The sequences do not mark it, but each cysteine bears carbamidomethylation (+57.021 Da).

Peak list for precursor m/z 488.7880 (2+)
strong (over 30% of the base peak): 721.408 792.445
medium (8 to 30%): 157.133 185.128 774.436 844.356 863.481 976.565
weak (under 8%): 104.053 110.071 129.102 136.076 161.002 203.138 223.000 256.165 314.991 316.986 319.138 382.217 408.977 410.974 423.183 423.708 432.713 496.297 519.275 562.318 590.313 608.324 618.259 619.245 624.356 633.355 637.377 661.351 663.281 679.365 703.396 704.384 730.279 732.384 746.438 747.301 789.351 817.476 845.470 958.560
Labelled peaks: {"203.14": "y2 +AL", "496.30": "y4 +RH", "624.36": "y5 +Q", "721.41": "y6 +P", "792.45": "y7 +A", "863.48": "y8 +A", "185.13": "b2 +LA", "256.17": "b3 +A", "637.38": "b6 +PQR", "774.44": "b7 +H", "845.47": "b8 +A", "704.38": "y6-17", "157.13": "a2", "746.44": "a7", "817.48": "a8", "976.57": "parent", "382.22": "int PQR", "519.28": "int PQRH", "590.31": "int PQRHA", "110.07": "immonium H"}
Top hit: LAAPQRHAL
Match probability: 99%
Explained intensity: 79%
Backbone bonds with an ion: 8 of 8
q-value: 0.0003
Protein match: Ras GTPase-activating-like protein IQGAP3 (IQGAP3, Q86VI3)

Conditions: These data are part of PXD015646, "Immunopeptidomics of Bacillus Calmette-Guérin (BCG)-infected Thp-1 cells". A protease was not used on the sample before the peptides were measured. The instrument in this experiment was Orbitrap Fusion Lumos.